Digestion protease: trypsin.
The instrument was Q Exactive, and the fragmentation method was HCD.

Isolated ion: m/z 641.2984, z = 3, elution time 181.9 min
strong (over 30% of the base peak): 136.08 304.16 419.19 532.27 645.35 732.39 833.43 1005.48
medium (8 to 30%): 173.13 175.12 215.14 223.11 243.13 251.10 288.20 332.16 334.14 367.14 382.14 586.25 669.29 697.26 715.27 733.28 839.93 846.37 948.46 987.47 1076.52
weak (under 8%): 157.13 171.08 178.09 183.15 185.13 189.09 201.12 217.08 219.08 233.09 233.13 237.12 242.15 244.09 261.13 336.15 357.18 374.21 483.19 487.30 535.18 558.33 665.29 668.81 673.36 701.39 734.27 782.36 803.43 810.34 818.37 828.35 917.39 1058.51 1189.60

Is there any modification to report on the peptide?
Yes. The peptide carries the following: oxidation on M6.

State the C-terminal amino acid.
R (arginine).

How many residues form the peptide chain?
The peptide has 17 residues.

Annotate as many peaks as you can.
[(175.12, "y1"), (304.16, "y2"), (419.19, "y3"), (532.27, "y4"), (645.35, "y5"), (732.39, "y6"), (833.43, "y7"), (948.46, "y8"), (1005.48, "y9"), (1076.52, "y10"), (1189.60, "y11"), (251.10, "b2"), (586.25, "b5"), (733.28, "b6"), (846.37, "b7"), (987.47, "y9-H2O"), (1058.51, "y10-H2O"), (233.09, "b2-H2O"), (334.14, "b3-H2O"), (669.29, "b6-CH4SO"), (715.27, "b6-H2O"), (828.35, "b7-H2O"), (223.11, "a2"), (818.37, "a7"), (157.13, "internal LA-CO"), (171.08, "internal ST-H2O"), (173.13, "internal SI-CO"), (185.13, "internal LA"), (189.09, "internal ST"), (201.12, "internal SI"), (217.08, "internal DT"), (219.08, "internal AM(ox)"), (233.13, "internal M(ox)L-CO"), (242.15, "internal LAG"), (244.09, "internal AGD"), (261.13, "internal M(ox)L"), (332.16, "internal AM(ox)L"), (336.15, "internal TYA"), (357.18, "internal LAGD"), (382.14, "internal YAM(ox)"), (483.19, "internal TYAM(ox)"), (136.08, "Imm-Y")]

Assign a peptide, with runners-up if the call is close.
1. YSTYAM(ox)LAGDTSILDER, 99%

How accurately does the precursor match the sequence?
The calculated m/z comes out at 641.2998, for an error of -2.2 ppm.

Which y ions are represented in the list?
y1, y2, y3, y4, y5, y6, y7, y8, y9, y10 and y11.

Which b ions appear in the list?
b2, b5, b6 and b7.

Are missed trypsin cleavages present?
None.